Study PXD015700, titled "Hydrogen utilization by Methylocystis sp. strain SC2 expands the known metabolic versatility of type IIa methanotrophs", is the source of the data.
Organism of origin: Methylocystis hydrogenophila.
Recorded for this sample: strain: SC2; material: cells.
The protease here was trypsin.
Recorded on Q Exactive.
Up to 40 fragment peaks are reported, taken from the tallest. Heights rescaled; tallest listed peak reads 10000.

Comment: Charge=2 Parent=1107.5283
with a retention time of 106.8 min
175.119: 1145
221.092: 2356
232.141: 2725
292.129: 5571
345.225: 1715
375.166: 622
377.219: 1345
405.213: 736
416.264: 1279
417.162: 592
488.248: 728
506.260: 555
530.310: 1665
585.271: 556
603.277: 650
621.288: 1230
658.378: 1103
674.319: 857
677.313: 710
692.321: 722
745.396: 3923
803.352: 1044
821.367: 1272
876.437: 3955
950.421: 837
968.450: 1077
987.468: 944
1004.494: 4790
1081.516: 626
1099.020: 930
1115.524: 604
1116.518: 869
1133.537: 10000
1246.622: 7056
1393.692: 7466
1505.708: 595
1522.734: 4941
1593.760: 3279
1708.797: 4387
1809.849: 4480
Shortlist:
#1 YGALTDAEFIEQMSQNALGR | firm
PTMs: none
Calculated mass: 2213.0423 Da
Precursor mass error: -0.1 ppm
Matched intensity: 95%
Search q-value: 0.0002
Order not fixed by the main ion series: Y1-G2, S14-Q15
Labelled peaks: {"y1+": 175.119, "y2+": 232.141, "y3+": 345.225, "y4+": 416.264, "y5+": 530.310, "y7+": 745.396, "y8+": 876.437, "y9+": 1004.494, "y10+": 1133.537, "y11+": 1246.622, "y12+": 1393.692, "y13+": 1522.734, "y14+": 1593.760, "y15+": 1708.797, "y16+": 1809.849, "b2+": 221.092, "b3+": 292.129, "b4+": 405.213, "b5+": 506.260, "b6+": 621.288, "b7+": 692.321, "b8+": 821.367, "b10+": 1081.516, "y9-NH3+": 987.468, "y10-H2O+": 1115.524, "y10-NH3+": 1116.518, "y13-NH3+": 1505.708, "b5-H2O+": 488.248, "b6-H2O+": 603.277, "b7-H2O+": 674.319, "b8-H2O+": 803.352, "b9-H2O+": 950.421, "a4+": 377.219, "prec-NH3++": 1099.020, "internal TDAE": 417.162}